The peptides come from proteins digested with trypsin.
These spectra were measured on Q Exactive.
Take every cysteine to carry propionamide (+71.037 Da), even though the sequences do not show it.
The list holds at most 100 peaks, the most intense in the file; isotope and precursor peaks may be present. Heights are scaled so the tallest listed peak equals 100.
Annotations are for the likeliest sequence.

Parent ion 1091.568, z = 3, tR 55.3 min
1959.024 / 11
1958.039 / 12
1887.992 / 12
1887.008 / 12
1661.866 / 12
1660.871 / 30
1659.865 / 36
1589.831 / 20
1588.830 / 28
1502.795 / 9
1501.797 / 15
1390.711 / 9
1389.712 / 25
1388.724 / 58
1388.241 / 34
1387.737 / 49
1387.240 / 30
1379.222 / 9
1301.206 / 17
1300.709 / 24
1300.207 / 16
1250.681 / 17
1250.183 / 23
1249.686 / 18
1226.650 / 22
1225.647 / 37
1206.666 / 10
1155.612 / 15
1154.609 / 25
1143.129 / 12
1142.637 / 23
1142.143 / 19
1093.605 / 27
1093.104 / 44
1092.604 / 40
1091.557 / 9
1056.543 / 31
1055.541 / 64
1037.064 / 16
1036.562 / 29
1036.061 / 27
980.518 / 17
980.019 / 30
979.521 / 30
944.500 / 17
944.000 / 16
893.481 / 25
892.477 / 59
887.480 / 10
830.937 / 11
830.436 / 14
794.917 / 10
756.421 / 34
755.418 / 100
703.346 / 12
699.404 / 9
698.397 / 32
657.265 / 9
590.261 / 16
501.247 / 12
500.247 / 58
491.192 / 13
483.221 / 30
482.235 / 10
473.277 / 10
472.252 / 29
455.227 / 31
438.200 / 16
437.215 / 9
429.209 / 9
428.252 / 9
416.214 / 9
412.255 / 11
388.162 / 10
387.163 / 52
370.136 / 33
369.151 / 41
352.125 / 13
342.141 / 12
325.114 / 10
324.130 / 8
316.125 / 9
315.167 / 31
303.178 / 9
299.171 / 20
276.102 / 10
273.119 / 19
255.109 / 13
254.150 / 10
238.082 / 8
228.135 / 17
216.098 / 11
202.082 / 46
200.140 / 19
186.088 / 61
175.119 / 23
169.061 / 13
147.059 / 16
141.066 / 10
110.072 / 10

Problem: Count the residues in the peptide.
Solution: A total of 30 residues.

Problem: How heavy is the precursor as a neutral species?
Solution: 3271.682 Da, where the mass equals 3 times (m/z − 1.00728).

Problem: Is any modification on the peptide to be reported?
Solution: Modifications to report: none.

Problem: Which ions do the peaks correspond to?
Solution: 175.119 y1 +R | 303.178 y2 +Q | 698.397 y6 | 755.418 y7 +G | 892.477 y8 +H | 1055.541 y9 +Y | 1154.609 y10 +V | 1225.647 y11 +A | 1388.724 y12 +Y | 1501.797 y13 +L | 1588.830 y14 +S | 794.917 y14 2+ | 1659.865 y15 +A | 830.436 y15 2+ | 1887.008 y17 +NI | 944.000 y17 2+ | 1958.039 y18 +A | 979.521 y18 2+ | 1036.061 y19 2+ +L | 1142.143 y21 2+ +VL | 1249.686 y23 2+ +SQ | 1300.207 y24 2+ +T | 1387.240 y25 2+ +C | 186.088 b2 +AN | 273.119 b3 +S | 387.163 b4 +N | 500.247 b5 +I | 169.061 b2-NH3 | 255.109 b3-H2O | 369.151 b4-H2O | 370.136 b4-NH3 | 482.235 b5-H2O | 483.221 b5-NH3 | 657.265 b6-NH3 | 472.252 a5 | 200.140 int. NI-CO | 202.082 int. NS | 216.098 int. SQ | 228.135 int. NI | 276.102 int. CT | 299.171 int. LAN | 315.167 int. SNI | 316.125 int. NSN | 412.255 int. LLAN | 416.214 int. TSQV | 428.252 int. SQVL | 429.209 int. NSNI | 491.192 int. CTSQ | 110.072 immonium H | 501.247 b5 13C | 699.404 y6 13C | 756.421 y7 13C | 830.937 y15 2+ 13C | 893.481 y8 13C | 944.500 y17 2+ 13C | 980.019 y18 2+ 13C | 980.518 y18 2+ 13C2 | 1036.562 y19 2+ 13C | 1037.064 y19 2+ 13C2 | 1056.543 y9 13C | 1142.637 y21 2+ 13C | 1143.129 y21 2+ 13C2 | 1155.612 y10 13C | 1226.650 y11 13C | 1250.183 y23 2+ 13C | 1250.681 y23 2+ 13C2 | 1300.709 y24 2+ 13C | 1301.206 y24 2+ 13C2 | 1387.737 y25 2+ 13C | 1388.241 y25 2+ 13C2 | 1502.795 y13 13C | 1589.831 y14 13C | 1660.871 y15 13C | 1661.866 y15 13C2

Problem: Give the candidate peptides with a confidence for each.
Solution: ANSNICTSQVLLANIASLYAVYHGPQGLQR, 99%

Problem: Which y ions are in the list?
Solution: y1, y2, y6, y7, y8, y9, y10, y11, y12, y13, y14, y15, y17, y18, y19, y21, y23, y24 and y25.